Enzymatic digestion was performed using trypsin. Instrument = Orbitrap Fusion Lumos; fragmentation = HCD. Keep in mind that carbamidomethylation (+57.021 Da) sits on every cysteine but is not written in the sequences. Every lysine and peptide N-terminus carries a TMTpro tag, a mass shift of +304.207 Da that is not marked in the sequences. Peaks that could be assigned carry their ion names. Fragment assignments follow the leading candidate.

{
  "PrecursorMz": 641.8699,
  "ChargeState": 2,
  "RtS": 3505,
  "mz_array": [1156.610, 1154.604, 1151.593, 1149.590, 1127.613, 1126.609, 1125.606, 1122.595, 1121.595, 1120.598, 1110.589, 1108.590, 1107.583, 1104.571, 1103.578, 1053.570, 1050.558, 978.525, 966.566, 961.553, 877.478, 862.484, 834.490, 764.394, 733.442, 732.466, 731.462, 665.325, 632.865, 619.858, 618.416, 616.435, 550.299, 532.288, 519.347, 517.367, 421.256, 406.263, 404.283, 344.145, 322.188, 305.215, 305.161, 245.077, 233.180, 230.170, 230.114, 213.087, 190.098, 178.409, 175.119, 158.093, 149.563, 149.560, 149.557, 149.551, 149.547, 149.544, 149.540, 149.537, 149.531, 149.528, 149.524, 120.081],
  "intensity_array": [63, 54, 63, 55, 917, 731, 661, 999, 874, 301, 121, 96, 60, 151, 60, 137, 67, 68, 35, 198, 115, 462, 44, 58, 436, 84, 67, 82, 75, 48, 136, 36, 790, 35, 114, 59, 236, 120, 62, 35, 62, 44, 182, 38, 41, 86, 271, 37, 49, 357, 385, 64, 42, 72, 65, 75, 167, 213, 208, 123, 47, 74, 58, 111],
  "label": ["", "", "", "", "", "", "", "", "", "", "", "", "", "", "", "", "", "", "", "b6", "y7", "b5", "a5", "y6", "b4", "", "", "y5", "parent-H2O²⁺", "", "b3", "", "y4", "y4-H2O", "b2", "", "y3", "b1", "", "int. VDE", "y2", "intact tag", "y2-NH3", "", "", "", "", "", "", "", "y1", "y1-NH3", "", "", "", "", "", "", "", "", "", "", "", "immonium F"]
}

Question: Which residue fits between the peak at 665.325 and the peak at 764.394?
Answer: Difference 99.069, in line with valine (V) (residue mass 99.068).

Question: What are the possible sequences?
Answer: TLVDEVFR, probability 0.99

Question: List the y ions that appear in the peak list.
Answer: y1, y2, y3, y4, y5, y6 and y7.

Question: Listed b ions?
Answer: b1, b2, b3, b4, b5 and b6.